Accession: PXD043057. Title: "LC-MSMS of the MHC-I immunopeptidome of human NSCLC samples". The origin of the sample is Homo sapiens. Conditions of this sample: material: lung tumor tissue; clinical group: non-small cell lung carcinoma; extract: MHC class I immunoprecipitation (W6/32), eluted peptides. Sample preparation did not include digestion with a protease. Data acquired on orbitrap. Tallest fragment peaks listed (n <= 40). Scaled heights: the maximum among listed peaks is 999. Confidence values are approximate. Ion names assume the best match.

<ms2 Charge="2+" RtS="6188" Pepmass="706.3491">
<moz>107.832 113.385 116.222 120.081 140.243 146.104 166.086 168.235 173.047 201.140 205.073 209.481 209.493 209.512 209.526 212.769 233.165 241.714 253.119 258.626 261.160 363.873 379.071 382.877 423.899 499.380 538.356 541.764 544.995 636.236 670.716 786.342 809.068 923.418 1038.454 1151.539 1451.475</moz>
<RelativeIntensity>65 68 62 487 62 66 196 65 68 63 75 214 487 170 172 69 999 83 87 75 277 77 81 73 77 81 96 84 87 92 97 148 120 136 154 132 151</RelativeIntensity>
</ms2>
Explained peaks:
- 166.086: y1
- 253.119: y2
- 1038.454: y9
- 1151.539: y10
- 261.160: b2
- 233.165: a2
- 120.081: imm F
Sequence: IFLDYEAGHLSF
P(correct): 90%
Molecular formula: C68H94N14O19
Calculated mass: 1410.6820 Da
Precursor error: +1.2 ppm
Backbone bonds with an ion: 4 of 11
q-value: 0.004
Organism: Homo sapiens
Residues the ladder does not order: I1-F2, D4-L10